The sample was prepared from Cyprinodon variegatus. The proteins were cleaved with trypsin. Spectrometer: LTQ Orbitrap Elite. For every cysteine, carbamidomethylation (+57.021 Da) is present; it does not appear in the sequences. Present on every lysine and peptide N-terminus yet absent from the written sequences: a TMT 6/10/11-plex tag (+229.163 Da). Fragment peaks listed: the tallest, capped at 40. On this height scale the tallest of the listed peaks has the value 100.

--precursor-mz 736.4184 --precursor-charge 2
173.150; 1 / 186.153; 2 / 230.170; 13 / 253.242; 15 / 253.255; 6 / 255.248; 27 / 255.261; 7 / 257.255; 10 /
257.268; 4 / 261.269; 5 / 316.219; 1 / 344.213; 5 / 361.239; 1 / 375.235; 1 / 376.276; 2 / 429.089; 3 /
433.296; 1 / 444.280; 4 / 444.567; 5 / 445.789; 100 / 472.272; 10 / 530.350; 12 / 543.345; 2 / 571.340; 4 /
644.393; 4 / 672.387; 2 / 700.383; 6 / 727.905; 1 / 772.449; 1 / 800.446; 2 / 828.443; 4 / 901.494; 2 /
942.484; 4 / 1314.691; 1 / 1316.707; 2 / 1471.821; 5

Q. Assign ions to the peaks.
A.
376.276,y1
433.296,y2
530.350,y3
644.393,y4
772.449,y5
901.494,y6
344.213,b1
472.272,b2
571.340,b3
700.383,b4
828.443,b5
942.484,b6
316.219,a1
444.280,a2
543.345,a3
672.387,a4
800.446,a5
727.905,prec-17^2
1471.821,prec
230.170,cleaved tag

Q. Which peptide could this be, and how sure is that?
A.
- NQVEQNPGK, probability 99%

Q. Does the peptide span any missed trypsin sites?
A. Zero.